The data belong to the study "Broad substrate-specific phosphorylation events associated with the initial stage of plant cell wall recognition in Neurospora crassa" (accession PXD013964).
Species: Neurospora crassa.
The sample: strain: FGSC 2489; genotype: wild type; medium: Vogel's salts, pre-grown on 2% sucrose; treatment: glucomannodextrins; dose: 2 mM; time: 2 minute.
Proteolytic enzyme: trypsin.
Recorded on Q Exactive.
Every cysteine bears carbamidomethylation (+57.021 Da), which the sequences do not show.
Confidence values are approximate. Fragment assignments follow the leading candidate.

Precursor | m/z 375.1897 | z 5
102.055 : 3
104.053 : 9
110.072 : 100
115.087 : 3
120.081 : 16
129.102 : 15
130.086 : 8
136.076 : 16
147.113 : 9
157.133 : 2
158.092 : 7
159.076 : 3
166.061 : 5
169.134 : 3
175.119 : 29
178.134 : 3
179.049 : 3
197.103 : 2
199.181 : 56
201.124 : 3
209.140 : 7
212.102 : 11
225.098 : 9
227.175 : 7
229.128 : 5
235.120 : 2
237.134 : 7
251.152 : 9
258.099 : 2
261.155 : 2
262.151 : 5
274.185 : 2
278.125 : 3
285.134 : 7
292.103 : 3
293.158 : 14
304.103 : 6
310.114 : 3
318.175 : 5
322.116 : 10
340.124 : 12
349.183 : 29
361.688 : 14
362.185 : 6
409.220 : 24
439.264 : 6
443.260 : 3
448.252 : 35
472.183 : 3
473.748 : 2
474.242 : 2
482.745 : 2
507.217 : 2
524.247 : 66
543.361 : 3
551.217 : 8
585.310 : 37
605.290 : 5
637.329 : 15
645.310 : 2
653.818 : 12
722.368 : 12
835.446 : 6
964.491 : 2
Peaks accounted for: 175.119 -> y1 +R, 262.151 -> y2 +S, 349.183 -> y3 +S, 448.252 -> y4 +V, 585.310 -> y5 +H, 293.158 -> y5 2+, 722.368 -> y6 +H, 361.688 -> y6 2+, 835.446 -> y7 +L, 964.491 -> y8 +E, 482.745 -> y8 2+, 605.290 -> y10 2+ +NM, 653.818 -> y11 2+ +P, 227.175 -> b2 +LI, 158.092 -> y1-NH3, 409.220 -> y7-H2O 2+, 473.748 -> y8-H2O 2+, 474.242 -> y8-NH3 2+, 645.310 -> y11-NH3 2+, 199.181 -> a2, 197.103 -> int SH-CO, 209.140 -> int HV-CO, 212.102 -> int PN, 225.098 -> int SH, 235.120 -> int HP, 237.134 -> int HV, 251.152 -> int LH, 322.116 -> int DSH-H2O, 340.124 -> int DSH, 472.183 -> int PNME, 102.055 -> immonium E, 104.053 -> immonium M, 110.072 -> immonium H
Suggested sequence: LIDSHPNMELHHVSSR
Probability: 99%
Modifications: none; Chemical formula: C79H126N26O25S; Mass error: +0.7 ppm; Explained intensity: 67%; Bond coverage: 11 of 15; Source protein: Protein arg-6, mitochondrial (arg-6, P54898); Protein positions: 571-586; Measured neutral mass: 1870.912 Da; Order not fixed by the main ion series: D3-H5, N7-M8